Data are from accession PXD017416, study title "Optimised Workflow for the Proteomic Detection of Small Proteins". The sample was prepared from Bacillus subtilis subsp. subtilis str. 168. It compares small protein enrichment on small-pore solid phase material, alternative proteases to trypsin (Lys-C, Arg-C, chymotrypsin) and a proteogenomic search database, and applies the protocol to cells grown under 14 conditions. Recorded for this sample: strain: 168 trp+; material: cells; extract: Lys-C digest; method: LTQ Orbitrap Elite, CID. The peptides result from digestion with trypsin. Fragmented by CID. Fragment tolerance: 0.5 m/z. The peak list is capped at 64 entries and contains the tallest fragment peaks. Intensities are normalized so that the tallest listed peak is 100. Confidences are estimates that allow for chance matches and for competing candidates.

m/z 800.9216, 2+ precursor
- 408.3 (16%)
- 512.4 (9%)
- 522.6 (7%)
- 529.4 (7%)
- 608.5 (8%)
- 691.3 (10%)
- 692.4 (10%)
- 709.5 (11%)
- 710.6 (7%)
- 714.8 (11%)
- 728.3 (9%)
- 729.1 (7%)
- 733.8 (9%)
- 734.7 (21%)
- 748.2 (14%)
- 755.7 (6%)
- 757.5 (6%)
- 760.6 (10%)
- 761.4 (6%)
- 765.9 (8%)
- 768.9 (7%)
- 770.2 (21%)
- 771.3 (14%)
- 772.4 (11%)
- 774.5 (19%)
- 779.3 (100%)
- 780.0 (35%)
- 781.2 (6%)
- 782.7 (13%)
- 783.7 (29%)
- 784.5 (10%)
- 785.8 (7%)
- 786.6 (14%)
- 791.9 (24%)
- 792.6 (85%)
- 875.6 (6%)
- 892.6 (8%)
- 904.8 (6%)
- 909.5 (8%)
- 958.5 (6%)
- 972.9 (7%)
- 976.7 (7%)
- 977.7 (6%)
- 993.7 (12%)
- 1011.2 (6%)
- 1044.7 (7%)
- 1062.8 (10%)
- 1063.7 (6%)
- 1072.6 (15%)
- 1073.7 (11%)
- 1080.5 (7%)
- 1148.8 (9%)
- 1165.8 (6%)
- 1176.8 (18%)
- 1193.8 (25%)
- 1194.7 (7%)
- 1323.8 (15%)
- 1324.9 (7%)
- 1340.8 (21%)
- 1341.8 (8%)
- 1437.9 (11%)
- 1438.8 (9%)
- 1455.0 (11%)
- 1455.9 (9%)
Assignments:
- 408.3: y3 +FNK
- 608.5: y5 +SI
- 709.5: y6 +T
- 909.5: y8 +SL
- 1072.6: y9 +Y
- 529.4: b4
- 779.3: b6 +YS
- 892.6: b7 +L
- 993.7: b8 +T
- 1080.5: b9 +S
- 1193.8: b10 +I
- 1340.8: b11 +F
- 512.4: b4-NH3
- 875.6: b7-NH3
- 976.7: b8-NH3
- 1323.8: b11-NH3
- 1437.9: b12-NH3
- 1165.8: a10
- 791.9: p-H2O 2+
- 1073.7: y9 13C
- 1194.7: b10 13C
- 1324.9: b11-NH3 13C
- 1341.8: b11 13C
- 1438.8: b12-NH3 13C
Rank 1: [+43.0058]-RSIEYSLTSIFNK
Match probability: 75%
Other possibilities: n/a
Precursor neutral mass: 1599.829 Da